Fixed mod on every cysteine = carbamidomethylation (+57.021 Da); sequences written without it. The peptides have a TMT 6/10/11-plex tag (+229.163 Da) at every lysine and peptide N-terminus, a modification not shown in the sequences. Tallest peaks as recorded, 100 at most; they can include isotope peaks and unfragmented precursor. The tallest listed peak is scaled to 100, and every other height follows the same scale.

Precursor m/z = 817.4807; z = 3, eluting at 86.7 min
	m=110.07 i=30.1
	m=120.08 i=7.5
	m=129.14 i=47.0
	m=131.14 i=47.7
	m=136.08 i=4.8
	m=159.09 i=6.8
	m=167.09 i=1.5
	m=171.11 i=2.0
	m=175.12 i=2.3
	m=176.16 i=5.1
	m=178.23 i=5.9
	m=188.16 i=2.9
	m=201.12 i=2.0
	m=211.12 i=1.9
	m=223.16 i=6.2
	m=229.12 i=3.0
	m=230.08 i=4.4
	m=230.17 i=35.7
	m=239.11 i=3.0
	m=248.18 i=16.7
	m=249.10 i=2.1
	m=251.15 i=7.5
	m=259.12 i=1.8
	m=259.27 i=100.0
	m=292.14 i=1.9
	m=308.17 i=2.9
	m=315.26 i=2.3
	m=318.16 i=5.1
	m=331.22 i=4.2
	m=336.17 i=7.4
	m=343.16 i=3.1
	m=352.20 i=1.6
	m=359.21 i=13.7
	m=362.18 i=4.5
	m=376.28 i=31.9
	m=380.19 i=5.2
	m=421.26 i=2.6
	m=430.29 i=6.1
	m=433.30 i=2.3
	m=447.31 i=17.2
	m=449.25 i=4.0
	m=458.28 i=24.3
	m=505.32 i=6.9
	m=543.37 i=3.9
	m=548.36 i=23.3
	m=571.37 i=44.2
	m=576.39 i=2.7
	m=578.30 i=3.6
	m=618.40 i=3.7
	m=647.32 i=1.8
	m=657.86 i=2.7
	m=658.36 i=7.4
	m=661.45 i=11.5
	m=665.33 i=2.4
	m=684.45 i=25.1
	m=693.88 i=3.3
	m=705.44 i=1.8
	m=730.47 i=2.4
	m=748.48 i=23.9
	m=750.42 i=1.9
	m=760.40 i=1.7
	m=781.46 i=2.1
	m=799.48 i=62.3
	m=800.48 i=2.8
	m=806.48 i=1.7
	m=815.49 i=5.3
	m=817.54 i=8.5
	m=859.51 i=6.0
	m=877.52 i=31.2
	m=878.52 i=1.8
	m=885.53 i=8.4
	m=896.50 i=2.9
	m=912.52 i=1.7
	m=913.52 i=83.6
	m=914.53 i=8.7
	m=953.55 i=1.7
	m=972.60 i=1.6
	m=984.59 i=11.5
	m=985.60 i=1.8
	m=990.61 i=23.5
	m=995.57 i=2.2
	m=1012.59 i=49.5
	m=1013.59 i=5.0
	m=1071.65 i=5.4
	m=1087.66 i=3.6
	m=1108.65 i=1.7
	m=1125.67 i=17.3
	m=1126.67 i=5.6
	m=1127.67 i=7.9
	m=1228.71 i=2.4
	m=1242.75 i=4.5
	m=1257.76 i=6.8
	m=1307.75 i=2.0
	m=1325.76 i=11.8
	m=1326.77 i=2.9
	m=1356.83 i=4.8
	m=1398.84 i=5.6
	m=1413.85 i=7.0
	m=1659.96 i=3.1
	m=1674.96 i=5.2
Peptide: EVIIDNVIPTHLESLTAK
Match probability: 99%
Could also be: -
Modifications: only the fixed ones
Matched intensity: 75%
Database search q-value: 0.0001
Protein match: UDP-N-acetylglucosamine 1-carboxyvinyltransferase 2 (murAB, P19670)
Position in protein: 248-265
Peak annotations: [(913.52, "b6+"), (799.48, "b5+"), (1012.59, "b7+"), (131.14, "reporter"), (129.14, "reporter"), (571.37, "b3+"), (230.17, "tag ion"), (376.28, "y1+"), (877.52, "y6+"), (110.07, "H immonium"), (684.45, "b4+"), (458.28, "b2+"), (748.48, "y5+"), (990.61, "y7+"), (548.36, "y3+"), (1125.67, "b8+"), (447.31, "y2+"), (359.21, "b1+"), (1325.76, "y10+"), (984.59, "a7+"), (661.45, "y4+"), (914.53, "b6+ isotope"), (885.53, "a6+"), (1127.67, "y8+"), (251.15, "int. HL"), (336.17, "int. PTH"), (223.16, "int. HL-CO"), (430.29, "a2+"), (859.51, "y6-H2O+"), (1126.67, "b8+ isotope"), (380.19, "int. HLE"), (318.16, "int. PTH-H2O"), (1013.59, "b7+ isotope"), (362.18, "int. HLE-H2O"), (230.08, "int. DN"), (331.22, "a1+"), (449.25, "int. IPTH"), (543.37, "a3+"), (578.30, "int. PTHLE"), (343.16, "int. IDN"), (229.12, "int. ID"), (239.11, "int. TH"), (1326.77, "y10+ isotope"), (896.50, "b6-NH3+"), (800.48, "b5+ isotope"), (1228.71, "y9+"), (730.47, "y5-H2O+"), (665.33, "int. PTHLES"), (995.57, "b7-NH3+"), (781.46, "b5-H2O+"), (1307.75, "y10-H2O+"), (201.12, "int. SL"), (211.12, "int. TH-CO"), (985.60, "a7+ isotope"), (878.52, "y6+ isotope"), (1108.65, "b8-NH3+"), (972.60, "y7-H2O+"), (352.20, "int. THL")]

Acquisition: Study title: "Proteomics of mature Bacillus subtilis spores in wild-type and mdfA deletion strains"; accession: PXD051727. Origin (species): Bacillus subtilis PY79. Experimental condition: strain: PY79; material: mature spores; extract: high pH reversed-phase peptide fraction; fraction: 5. Protease: trypsin. Note that the instrument was Orbitrap Fusion.